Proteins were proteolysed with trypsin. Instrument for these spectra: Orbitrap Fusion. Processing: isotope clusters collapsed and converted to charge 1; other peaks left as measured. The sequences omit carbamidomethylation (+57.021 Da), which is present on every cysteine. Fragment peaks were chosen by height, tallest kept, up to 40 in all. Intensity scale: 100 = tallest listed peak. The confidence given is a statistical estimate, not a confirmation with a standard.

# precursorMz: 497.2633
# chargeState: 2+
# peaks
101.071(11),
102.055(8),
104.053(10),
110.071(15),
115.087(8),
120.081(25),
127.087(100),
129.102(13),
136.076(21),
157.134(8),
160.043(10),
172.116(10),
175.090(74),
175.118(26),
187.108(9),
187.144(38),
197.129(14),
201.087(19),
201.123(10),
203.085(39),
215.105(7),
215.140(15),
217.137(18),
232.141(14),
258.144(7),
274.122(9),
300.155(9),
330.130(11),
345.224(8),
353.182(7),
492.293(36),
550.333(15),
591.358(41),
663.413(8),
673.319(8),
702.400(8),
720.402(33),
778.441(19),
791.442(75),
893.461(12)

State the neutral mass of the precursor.
992.512 Da. Working: subtract the proton mass 1.00728 from the m/z, then multiply by 2.

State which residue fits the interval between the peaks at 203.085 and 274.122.
That is a gap of 71.037, so it matches alanine (A) (residue mass 71.037).

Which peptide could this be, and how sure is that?
AMAEVFIGR (firm)

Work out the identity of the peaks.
{"175.118": "y1", "232.141": "y2", "345.224": "y3", "492.293": "y4", "591.358": "y5", "720.402": "y6", "791.442": "y7", "203.085": "b2", "274.122": "b3", "702.400": "y6-H2O", "175.090": "a2", "201.087": "int(AE)", "300.155": "int(AEV)", "102.055": "E immonium", "104.053": "M immonium", "120.081": "F immonium"}

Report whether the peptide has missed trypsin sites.
No missed cleavages.

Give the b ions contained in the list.
b2 and b3.

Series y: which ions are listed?
y1, y2, y3, y4, y5, y6 and y7.

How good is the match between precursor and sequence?
Calculated m/z 497.2629 implies an error of +0.7 ppm.